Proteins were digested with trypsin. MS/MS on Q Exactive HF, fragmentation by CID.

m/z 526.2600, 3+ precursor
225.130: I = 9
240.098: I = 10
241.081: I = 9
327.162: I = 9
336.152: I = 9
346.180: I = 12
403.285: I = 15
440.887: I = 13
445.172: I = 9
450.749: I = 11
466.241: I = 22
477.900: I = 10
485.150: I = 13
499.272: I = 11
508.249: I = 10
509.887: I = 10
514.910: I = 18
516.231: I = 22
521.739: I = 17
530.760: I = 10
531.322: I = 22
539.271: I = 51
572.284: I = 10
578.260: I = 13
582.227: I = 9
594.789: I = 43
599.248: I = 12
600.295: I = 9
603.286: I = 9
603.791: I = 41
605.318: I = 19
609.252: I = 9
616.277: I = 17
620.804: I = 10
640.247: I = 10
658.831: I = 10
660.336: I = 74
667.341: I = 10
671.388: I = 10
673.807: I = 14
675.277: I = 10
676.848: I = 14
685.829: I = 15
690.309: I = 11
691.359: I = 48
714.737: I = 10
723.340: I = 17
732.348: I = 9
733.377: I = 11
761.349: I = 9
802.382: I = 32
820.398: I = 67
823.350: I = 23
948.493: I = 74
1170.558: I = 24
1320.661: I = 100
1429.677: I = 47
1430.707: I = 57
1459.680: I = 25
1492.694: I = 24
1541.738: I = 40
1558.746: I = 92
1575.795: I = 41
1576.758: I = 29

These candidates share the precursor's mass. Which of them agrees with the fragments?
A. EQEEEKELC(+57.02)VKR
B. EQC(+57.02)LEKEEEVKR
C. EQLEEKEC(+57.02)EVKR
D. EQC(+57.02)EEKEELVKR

C, which is EQLEEKEC(+57.02)EVKR.

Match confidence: near certain, 99%
Peak labels: 240.10 b2-H2O, 241.08 b2-NH3, 346.18 y5++, 466.24 y7-NH3++, 516.23 internal EEKE, 530.76 y8-NH3++, 531.32 y4, 539.27 y8++, 594.79 y9-H2O++, 603.79 y9++, 660.34 y10++, 691.36 y5, 802.38 y6-H2O, 820.40 y6, 948.49 y7, 1430.71 y11-NH3, 1576.76 precursor